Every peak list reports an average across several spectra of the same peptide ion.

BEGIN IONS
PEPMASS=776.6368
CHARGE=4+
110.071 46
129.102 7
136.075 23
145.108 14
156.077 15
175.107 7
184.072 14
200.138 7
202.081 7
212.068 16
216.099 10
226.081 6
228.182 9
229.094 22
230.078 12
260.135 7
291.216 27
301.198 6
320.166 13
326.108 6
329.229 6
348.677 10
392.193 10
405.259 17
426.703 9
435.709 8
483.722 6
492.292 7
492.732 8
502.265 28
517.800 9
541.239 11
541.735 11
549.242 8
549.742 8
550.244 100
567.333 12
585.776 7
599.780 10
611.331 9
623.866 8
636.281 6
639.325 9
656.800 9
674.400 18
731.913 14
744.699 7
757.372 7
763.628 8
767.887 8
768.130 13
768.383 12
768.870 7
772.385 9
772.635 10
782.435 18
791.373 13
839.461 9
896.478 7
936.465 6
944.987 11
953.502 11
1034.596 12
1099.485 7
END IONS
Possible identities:
* (itraq4)-DLEHGSSNDVNNNTDTLVNNK(itraq4)ENK(itraq4) (99%)
Calculated mass: 3102.5179 Da | Intensity explained: 71% | Backbone bonds with an ion: 18 of 23 | Residues whose order the peaks leave open: L2-E3, T16-L17, N19-E22
Assignments: b9++ at 550.244, imm(H) at 110.071, b3 at 502.265, y1 at 291.216, NN internal at 229.094, y11++ at 782.435, y9++ at 674.400, y2 at 405.259, y10++ at 731.913, SN-H2O internal at 184.072, intact tag at 145.108, b4++ at 320.166, y7++ at 567.333, ND internal at 230.078, y6 at 1034.596, b9-NH3++ at 541.735, b9-H2O++ at 541.239, y14-NH3++ at 944.987, y14++ at 953.502, b5++ at 348.677, p-NH3++++ isotope at 772.635, NT internal at 216.099, b6++ at 392.193, b10++ at 599.780, p-NH3++++ at 772.385, y6++ at 517.800, b4 at 639.325, y12++ at 839.461, a4 at 611.331, b11++ at 656.800, b7-H2O++ at 426.703, b7++ at 435.709, b8++ at 492.732, b9 at 1099.485, y13++ at 896.478, b1 at 260.135, SN internal at 202.081, b8-H2O++ at 483.722

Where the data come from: The sample was obtained from Plasmodium falciparum. The fragments were produced by HCD.